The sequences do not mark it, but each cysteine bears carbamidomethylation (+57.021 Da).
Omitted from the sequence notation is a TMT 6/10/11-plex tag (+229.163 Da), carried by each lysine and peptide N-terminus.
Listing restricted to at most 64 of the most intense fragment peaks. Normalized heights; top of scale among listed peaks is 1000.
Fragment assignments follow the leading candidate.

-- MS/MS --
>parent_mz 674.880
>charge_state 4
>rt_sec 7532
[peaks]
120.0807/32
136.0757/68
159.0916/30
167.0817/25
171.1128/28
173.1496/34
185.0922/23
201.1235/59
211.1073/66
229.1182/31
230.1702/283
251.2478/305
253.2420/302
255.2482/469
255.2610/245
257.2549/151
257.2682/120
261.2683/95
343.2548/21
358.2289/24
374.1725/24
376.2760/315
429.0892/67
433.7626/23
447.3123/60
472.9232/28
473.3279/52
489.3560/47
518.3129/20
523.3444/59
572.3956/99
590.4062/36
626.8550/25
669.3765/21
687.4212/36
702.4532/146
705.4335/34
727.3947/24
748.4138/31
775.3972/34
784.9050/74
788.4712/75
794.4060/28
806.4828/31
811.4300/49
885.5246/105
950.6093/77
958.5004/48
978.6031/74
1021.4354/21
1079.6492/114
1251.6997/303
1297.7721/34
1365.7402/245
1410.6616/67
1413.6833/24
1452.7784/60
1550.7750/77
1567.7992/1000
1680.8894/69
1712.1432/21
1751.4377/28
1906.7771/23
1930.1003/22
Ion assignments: 376.2760 y1 +K | 489.3560 y2 +I | 590.4062 y3 +T | 705.4335 y4 +D | 806.4828 y5 +T | 702.4532 b2 +KD | 978.6031 b4 +YL | 1079.6492 b5 +T | 1251.6997 b7 +GD | 1365.7402 b8 +N | 1452.7784 b9 +S | 1567.7992 b10 +D | 1680.8894 b11 +I | 572.3956 y3-H2O | 687.4212 y4-H2O | 788.4712 y5-H2O | 885.5246 y6-H2O | 1550.7750 b10-NH3 | 775.3972 b10-H2O++ | 950.6093 a4 | 201.1235 internal DI-CO | 229.1182 internal DI | 136.0757 Imm-Y | 230.1702 cleaved tag
Best hit: KDYLTGDNSDIIPTDTIK [very high, 99%]
Theoretical neutral mass: 2695.4889 Da; Explained intensity: 55%; Cleavages seen: 13 of 17; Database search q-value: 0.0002; Neutral mass: 2695.491 Da; Residues whose order the peaks leave open: K1-D2, Y3-L4, G6-D7, I12-P13

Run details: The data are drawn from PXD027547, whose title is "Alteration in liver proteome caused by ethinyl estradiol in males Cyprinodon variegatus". The sample material stems from Cyprinodon variegatus. Sample conditions: run type: fraction series; material: liver; sex: male; TMT mix: 5 ethinyl estradiol 100 ng/L pools and 5 solvent control (DMSO) pools; time: 7 days exposure. The sample was digested using trypsin. The instrument was LTQ Orbitrap Elite.